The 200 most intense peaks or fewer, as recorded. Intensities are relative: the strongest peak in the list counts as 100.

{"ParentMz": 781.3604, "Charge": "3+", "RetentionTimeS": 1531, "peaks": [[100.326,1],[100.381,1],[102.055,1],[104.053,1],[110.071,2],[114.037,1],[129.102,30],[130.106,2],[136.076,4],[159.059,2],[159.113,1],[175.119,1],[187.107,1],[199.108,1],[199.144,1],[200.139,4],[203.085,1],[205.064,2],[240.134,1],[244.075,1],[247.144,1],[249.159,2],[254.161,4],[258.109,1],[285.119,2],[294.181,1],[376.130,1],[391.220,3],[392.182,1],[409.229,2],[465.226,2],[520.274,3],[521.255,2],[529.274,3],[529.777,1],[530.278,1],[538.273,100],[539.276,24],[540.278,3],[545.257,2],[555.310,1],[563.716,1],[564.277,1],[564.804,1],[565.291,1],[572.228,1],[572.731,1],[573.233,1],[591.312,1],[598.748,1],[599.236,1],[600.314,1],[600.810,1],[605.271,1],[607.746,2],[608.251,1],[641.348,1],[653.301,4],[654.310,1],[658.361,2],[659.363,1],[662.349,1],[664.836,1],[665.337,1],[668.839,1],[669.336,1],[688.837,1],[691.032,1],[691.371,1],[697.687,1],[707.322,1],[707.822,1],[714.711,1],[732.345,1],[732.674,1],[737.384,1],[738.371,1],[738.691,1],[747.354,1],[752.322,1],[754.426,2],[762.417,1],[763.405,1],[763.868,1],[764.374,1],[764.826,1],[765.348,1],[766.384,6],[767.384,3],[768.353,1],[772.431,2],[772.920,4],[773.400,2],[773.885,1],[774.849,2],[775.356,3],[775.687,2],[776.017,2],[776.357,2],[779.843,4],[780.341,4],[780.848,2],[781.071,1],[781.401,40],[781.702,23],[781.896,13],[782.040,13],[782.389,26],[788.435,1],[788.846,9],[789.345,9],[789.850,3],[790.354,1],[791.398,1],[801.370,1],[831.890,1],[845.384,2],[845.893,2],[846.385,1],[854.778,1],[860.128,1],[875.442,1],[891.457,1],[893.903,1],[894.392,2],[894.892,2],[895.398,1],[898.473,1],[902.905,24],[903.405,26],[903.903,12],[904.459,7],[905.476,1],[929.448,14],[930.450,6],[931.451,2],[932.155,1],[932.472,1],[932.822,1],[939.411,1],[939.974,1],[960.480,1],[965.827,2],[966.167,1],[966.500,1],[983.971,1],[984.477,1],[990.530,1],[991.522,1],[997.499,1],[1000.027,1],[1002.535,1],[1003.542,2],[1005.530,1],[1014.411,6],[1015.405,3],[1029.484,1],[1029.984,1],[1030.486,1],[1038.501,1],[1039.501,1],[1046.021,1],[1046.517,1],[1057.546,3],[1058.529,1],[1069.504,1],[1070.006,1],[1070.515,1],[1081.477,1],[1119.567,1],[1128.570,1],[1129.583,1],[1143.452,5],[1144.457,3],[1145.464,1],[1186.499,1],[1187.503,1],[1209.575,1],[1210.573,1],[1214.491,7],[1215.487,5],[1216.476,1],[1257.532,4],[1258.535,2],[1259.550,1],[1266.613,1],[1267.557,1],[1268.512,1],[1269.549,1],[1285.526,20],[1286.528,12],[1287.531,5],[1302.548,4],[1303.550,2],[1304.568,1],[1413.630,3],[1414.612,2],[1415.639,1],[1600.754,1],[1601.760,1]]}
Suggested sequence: CTGNYGRFDEAAKYIDPRHE
Probability correct: 99%
PTMs: none; Explained intensity: 59%; Backbone bonds with an ion: 12 of 19; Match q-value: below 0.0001
Fragment ions: 102.055 Imm-E, 110.071 Imm-H, 136.076 Imm-Y, 200.139 int. AK, 205.064 b2+, 244.075 b3-H2O+, 254.161 int. PR, 285.119 y2+, 376.130 b4+, 391.220 int. PRH, 392.182 int. YID, 465.226 y7++, 520.274 y8-H2O++, 529.274 y8++, 529.777 y8++ iso1, 530.278 y8++ iso2, 538.273 y4+, 539.276 y4+ iso1, 540.278 y4+ iso2, 563.716 b10-NH3++, 572.228 b10++, 572.731 b10++ iso1, 573.233 b10++ iso2, 591.312 y10-H2O++, 598.748 b11-H2O++, 599.236 b11-NH3++, 600.314 y10++, 607.746 b11++, 608.251 b11++ iso1, 653.301 y5+, 654.310 y5+ iso1, 664.836 y11++, 665.337 y11++ iso1, 707.322 b13++, 707.822 b13++ iso1, 752.322 b7+, 766.384 y6+, 767.384 y6+ iso1, 775.356 p-H2O+++, 775.687 p-H2O+++ iso1, 776.017 p-H2O+++ iso2, 776.357 p-H2O+++ iso3, 788.846 b14++, 789.345 b14++ iso1, 789.850 b14++ iso2, 790.354 b14++ iso3, 845.384 b15++, 845.893 b15++ iso1, 893.903 b16-H2O++, 894.392 b16-NH3++, 894.892 b16-NH3++ iso1, 895.398 b16-NH3++ iso2, 902.905 b16++, 903.405 b16++ iso1, 903.903 b16++ iso2, 929.448 y7+, 930.450 y7+ iso1, 931.451 y7+ iso2, 983.971 y16++, 984.477 y16++ iso1, 1014.411 b9+, 1029.484 b18++, 1029.984 b18++ iso1, 1030.486 b18++ iso2, 1057.546 y8+, 1069.504 y18++, 1070.006 y18++ iso1, 1070.515 y18++ iso2, 1128.570 y9+, 1143.452 b10+, 1144.457 b10+ iso1, 1145.464 b10+ iso2, 1186.499 a11+, 1187.503 a11+ iso1, 1214.491 b11+, 1215.487 b11+ iso1, 1257.532 a12+, 1258.535 a12+ iso1, 1268.512 b12-NH3+, 1285.526 b12+, 1286.528 b12+ iso1, 1287.531 b12+ iso2, 1413.630 b13+

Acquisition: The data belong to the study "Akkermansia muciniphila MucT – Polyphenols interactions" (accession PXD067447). Organism: Akkermansia muciniphila ATCC BAA-835. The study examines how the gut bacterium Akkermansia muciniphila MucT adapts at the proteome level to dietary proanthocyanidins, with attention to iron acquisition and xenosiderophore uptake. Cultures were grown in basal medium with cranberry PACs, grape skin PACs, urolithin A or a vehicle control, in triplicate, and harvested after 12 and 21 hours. Experimental condition: strain: MucT (ATCC BAA-835); material: cells; medium: basal medium; treatment: vehicle control; time: 12 h. Proteins were subjected to digestion with trypsin. Acquisition details: instrument Orbitrap Exploris 480, fragmentation HCD.